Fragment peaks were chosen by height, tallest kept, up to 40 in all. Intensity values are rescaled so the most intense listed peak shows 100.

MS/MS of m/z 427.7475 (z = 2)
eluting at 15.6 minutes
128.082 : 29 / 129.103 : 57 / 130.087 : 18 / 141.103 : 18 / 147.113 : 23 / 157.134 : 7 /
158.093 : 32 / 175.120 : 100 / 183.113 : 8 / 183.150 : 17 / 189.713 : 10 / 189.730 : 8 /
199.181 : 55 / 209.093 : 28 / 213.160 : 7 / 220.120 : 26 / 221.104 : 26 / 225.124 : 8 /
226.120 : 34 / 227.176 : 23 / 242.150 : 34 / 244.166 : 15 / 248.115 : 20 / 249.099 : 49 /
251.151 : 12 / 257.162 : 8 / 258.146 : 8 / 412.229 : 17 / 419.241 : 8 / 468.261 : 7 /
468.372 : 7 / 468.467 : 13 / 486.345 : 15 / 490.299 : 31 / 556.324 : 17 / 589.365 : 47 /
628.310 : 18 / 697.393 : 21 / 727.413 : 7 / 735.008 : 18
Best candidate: QHVTTLR
How sure: 95%
Modifications: none
Molecular formula: C36H63N13O11
Calculated mass: 853.4770 Da
Precursor error: +4.0 ppm
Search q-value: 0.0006
Protein match: Protein regulator of cytokinesis 1 (PRC1, O43663)
Protein's organism: Homo sapiens
Observed mass: 853.480 Da
Order not shown by the fragments: Q1-H2, T4-L6
Assignments: 175.120 (y1), 249.099 (b2-NH3), 589.365 (y5), 158.093 (y1-NH3), 490.299 (y4), 248.115 (b2-H2O), 419.241 (parent-NH3++)

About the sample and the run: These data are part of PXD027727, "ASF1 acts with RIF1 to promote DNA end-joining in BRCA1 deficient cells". Sample organism: Homo sapiens. Sample details: strain: HEK293T; material: cells; genotype: SFB tag knock-in at endogenous RIF1 N-terminus; treatment: bait: SFB-RIF1; extract: soluble fraction, tandem affinity purification. Protease: trypsin. Recorded with HCD fragmentation (instrument: Q Exactive HF).